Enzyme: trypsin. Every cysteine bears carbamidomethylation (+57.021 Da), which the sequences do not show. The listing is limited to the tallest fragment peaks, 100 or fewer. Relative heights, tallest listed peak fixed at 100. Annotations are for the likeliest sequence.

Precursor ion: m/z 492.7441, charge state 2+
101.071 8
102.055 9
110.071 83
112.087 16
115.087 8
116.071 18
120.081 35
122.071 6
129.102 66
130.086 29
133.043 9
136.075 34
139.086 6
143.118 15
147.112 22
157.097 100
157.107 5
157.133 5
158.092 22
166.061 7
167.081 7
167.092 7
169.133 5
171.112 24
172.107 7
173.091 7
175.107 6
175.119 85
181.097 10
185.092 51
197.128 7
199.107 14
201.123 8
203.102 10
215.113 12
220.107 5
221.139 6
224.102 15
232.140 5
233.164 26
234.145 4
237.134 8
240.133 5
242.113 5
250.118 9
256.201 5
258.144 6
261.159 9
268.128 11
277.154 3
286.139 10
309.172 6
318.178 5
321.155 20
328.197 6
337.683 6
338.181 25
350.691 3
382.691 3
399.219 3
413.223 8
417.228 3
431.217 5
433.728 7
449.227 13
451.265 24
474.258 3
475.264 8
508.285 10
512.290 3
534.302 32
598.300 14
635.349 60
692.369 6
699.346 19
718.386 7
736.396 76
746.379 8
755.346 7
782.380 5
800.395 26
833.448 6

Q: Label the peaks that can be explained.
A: 175.119 y1 +R, 338.181 y2 +Y, 451.265 y3 +I, 598.300 y4 +M(+15.99), 699.346 y5 +T, 800.395 y6 +T, 449.227 y7^2 +P, 185.092 b2 +SP, 286.139 b3 +T, 157.107 y1-H2O, 158.092 y1-NH3, 321.155 y2-NH3, 534.302 y4-CH4SO, 635.349 y5-CH4SO, 736.396 y6-CH4SO, 782.380 y6-H2O, 833.448 y7-CH4SO, 417.228 y7-CH4SO^2, 167.081 b2-H2O, 268.128 b3-H2O, 157.097 a2, 258.144 a3, 112.087 R-NH3 immonium, 136.075 Y immonium

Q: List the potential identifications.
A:
* SPTTM(+15.99)IYR (almost certain)

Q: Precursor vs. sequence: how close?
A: Calculated m/z 492.7446 implies an error of -1.0 ppm.

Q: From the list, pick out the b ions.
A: b2 and b3.